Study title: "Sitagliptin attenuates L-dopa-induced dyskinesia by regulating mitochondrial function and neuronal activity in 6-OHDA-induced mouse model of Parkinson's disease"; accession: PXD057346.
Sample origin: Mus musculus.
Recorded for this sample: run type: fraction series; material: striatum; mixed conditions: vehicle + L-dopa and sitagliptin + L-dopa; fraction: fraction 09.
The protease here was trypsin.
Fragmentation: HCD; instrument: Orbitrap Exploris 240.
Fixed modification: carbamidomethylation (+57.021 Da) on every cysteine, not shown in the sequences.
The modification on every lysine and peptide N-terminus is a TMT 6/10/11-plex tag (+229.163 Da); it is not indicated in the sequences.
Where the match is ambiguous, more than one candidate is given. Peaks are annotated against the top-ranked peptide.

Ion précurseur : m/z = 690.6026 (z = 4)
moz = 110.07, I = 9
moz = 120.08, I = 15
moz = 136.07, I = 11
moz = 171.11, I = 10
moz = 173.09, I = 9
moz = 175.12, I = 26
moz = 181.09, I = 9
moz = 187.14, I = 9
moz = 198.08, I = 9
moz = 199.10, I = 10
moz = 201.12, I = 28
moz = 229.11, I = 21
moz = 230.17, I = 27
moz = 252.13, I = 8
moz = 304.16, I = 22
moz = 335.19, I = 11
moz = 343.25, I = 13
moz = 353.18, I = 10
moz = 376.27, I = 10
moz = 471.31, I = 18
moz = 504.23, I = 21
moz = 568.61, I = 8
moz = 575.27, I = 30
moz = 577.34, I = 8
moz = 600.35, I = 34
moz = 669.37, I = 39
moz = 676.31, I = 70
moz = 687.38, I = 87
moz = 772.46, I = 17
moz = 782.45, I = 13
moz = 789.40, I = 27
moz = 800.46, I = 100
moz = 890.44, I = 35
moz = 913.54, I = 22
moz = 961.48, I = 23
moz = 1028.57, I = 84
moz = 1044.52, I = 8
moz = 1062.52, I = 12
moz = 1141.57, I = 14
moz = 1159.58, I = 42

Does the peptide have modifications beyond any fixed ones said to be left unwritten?
Negative.

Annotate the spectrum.
* 175.12 = y1 +R
* 304.16 = y2 +E
* 504.23 = y4 +AE
* 575.27 = y5 +A
* 676.31 = y6 +T
* 789.40 = y7 +L
* 890.44 = y8 +T
* 961.48 = y9 +A
* 1062.52 = y10 +T
* 1159.58 = y11 +P
* 343.25 = b1 +I
* 471.31 = b2 +Q
* 600.35 = b3 +E
* 687.38 = b4 +S
* 800.46 = b5 +L
* 913.54 = b6 +I
* 1028.57 = b7 +D
* 1044.52 = y10-H2O
* 1141.57 = y11-H2O
* 669.37 = b4-H2O
* 782.45 = b5-H2O
* 772.46 = a5
* 171.11 = int PT-CO
* 173.09 = int TA
* 181.09 = int PT-H2O
* 199.10 = int PT
* 201.12 = int SL
* 229.11 = int ID
* 230.17 = tag ion

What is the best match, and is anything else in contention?
IQESLIDLEGSADPTATLTAAEER [0.99]

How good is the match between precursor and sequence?
That is an error of -9.5 ppm, since the calculated m/z is 690.6092.